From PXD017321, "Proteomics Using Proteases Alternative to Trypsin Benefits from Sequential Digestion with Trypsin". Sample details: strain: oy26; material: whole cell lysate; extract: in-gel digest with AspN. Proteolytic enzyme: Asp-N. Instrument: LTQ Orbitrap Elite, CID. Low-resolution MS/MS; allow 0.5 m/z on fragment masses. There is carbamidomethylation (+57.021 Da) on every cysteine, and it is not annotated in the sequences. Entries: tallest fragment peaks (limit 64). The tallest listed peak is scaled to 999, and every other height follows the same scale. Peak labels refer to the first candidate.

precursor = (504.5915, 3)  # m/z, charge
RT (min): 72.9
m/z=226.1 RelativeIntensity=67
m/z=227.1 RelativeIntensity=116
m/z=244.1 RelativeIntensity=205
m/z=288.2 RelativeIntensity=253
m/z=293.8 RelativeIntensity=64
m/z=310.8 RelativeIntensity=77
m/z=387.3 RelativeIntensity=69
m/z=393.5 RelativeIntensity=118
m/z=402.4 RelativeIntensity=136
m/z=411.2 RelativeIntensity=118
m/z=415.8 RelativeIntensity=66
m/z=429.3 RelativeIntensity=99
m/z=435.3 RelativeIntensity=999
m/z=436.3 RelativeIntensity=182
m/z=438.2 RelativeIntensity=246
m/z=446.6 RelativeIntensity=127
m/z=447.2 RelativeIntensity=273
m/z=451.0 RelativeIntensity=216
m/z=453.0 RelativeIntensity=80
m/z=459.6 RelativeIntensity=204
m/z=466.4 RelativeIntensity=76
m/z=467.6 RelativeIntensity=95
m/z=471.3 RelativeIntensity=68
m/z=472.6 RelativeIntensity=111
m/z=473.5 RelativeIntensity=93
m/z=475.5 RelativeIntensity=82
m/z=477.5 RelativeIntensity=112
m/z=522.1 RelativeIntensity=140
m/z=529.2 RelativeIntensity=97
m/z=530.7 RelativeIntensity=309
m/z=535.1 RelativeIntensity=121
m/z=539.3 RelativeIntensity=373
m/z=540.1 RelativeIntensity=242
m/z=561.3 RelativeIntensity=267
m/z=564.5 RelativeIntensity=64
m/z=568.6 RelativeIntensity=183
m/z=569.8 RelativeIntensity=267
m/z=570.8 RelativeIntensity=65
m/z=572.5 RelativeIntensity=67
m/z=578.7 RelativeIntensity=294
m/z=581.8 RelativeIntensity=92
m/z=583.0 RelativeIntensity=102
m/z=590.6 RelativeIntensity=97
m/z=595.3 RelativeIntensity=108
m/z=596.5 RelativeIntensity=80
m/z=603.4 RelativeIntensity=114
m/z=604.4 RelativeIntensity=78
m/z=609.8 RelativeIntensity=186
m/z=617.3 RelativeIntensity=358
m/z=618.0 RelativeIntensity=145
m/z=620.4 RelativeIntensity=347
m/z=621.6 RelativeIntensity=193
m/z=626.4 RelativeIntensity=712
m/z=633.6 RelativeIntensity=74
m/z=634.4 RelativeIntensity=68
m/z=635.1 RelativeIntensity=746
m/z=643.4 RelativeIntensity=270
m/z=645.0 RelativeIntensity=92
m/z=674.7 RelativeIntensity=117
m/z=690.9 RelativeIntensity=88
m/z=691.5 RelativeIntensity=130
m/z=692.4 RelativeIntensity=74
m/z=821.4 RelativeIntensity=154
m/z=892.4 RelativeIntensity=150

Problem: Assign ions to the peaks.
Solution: 226.1 [b2-H2O]; 227.1 [b2-NH3]; 244.1 [b2]; 288.2 [y2]; 310.8 [y5++]; 411.2 [b7++ or y7++]; 435.3 [y3]; 436.3 [y3 13C]; 459.6 [y8++]; 530.7 [b10-H2O++ or b10-NH3++]; 539.3 [b10++]; 595.3 [b5]; 620.4 [y5]; 635.1 [y11++]; 691.5 [y6]; 821.4 [b7]; 892.4 [b8]

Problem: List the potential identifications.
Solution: DQLHTPEANAFLR
Certainty: 0.99

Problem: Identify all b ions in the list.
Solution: b2, b5, b7, b8 and b10.

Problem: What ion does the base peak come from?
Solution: Assignment for m/z 435.3: y3, i.e. the last 3 residues (FLR), charge 1+.

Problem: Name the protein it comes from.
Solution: Lysine--tRNA ligase, cytoplasmic (krs1, Q9UUE6), residues 416 to 428.

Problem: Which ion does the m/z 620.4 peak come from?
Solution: Identity of m/z 620.4: y5 - the last 5 residues (NAFLR), charge 1+.